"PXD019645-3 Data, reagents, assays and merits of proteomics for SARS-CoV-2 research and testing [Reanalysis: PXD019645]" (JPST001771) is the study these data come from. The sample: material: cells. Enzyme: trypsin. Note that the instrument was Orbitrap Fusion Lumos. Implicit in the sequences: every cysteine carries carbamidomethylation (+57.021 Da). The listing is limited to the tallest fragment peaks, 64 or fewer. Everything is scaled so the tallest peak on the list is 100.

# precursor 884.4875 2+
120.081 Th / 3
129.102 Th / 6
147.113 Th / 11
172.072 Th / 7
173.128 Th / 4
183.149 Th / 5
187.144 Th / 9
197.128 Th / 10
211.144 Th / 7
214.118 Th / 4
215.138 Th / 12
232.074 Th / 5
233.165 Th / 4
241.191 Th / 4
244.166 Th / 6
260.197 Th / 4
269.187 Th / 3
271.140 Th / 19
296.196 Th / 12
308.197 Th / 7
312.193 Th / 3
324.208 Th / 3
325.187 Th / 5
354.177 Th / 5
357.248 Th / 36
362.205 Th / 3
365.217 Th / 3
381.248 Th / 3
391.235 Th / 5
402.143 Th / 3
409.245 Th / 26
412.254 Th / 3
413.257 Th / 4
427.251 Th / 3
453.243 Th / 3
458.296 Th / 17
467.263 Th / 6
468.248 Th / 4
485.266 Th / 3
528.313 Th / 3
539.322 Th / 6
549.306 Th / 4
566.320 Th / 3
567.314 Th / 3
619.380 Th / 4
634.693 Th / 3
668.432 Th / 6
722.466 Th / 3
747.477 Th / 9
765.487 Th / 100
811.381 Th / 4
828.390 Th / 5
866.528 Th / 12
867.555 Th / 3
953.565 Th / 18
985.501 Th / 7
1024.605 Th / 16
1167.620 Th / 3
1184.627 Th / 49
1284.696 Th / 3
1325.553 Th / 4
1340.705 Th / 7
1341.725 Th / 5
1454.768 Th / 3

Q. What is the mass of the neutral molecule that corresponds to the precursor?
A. Mass (neutral) 1766.960 Da, computed as (m/z − 1.00728) × 2.

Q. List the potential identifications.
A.
* LTVNGVCASTPPLTPIK - confident, 99%

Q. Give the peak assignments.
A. 129.10 -> y1-H2O; 147.11 -> y1; 172.07 -> int. NG; 183.15 -> int. PL-CO; 187.14 -> a2; 197.13 -> b2-H2O; 211.14 -> int. PL; 214.12 -> int. VN; 215.14 -> b2; 232.07 -> int. CA; 260.20 -> y2; 271.14 -> int. VNG; 296.20 -> b3-H2O; 308.20 -> int. PPL; 312.19 -> int. PLT; 357.25 -> y3; 409.25 -> int. TPPL; 458.30 -> y4; 467.26 -> b5-H2O; 468.25 -> b5-NH3; 485.27 -> b5; 566.32 -> b6-H2O; 567.31 -> b6-NH3; 619.38 -> int. PPLTPI; 668.43 -> y6; 747.48 -> y7-H2O; 765.49 -> y7; 866.53 -> y8; 953.57 -> y9; 1024.61 -> y10; 1167.62 -> y11-NH3; 1184.63 -> y11; 1340.71 -> y13; 1454.77 -> y14

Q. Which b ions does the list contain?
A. b2 and b5.